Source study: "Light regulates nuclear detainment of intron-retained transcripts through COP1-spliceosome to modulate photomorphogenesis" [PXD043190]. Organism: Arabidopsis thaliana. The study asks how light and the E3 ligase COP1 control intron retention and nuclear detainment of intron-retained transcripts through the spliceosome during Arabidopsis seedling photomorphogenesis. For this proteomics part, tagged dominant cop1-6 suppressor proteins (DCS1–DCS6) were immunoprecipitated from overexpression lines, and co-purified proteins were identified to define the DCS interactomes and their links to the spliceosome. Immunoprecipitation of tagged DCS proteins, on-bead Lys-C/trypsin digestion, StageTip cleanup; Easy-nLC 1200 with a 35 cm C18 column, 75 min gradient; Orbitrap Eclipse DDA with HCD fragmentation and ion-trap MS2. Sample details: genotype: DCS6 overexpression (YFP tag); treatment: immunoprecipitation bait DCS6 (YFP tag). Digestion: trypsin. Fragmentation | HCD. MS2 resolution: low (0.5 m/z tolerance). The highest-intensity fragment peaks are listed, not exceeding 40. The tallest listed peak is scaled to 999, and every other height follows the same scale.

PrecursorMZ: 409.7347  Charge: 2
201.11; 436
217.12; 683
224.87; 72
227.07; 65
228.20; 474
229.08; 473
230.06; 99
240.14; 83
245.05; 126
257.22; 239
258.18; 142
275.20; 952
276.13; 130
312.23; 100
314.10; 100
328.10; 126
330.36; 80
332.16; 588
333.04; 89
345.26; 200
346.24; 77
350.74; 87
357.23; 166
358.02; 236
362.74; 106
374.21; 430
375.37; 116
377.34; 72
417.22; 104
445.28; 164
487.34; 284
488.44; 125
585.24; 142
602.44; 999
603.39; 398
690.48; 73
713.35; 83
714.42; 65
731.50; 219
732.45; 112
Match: SEDIVKK, probable, 85% or SEDLVKK, outside chance, 15%
Modified residues: none; Formula: C35H63N9O13; Monoisotopic mass: 817.4545 Da; Precursor error: +0.4 ppm; Backbone bonds with an ion: 5 of 6; Measured neutral mass: 817.455 Da
Labelled peaks under the best match:
201.11; 436 = n/a
217.12; 683 = b2
224.87; 72 = n/a
227.07; 65 = n/a
228.20; 474 = n/a
229.08; 473 = n/a
230.06; 99 = n/a
240.14; 83 = n/a
245.05; 126 = n/a
257.22; 239 = y2-H2O
258.18; 142 = n/a
275.20; 952 = y2
276.13; 130 = n/a
312.23; 100 = n/a
314.10; 100 = b3-H2O
328.10; 126 = n/a
330.36; 80 = n/a
332.16; 588 = b3
333.04; 89 = n/a
345.26; 200 = n/a
346.24; 77 = n/a
350.74; 87 = n/a
357.23; 166 = y3-NH3 or y6-H2O^2
358.02; 236 = n/a
362.74; 106 = n/a
374.21; 430 = y3
375.37; 116 = y3 M+1
377.34; 72 = n/a
417.22; 104 = a4
445.28; 164 = b4
487.34; 284 = y4
488.44; 125 = y4 M+1
585.24; 142 = n/a
602.44; 999 = y5
603.39; 398 = y5 M+1
690.48; 73 = n/a
713.35; 83 = n/a
714.42; 65 = n/a
731.50; 219 = y6
732.45; 112 = y6 M+1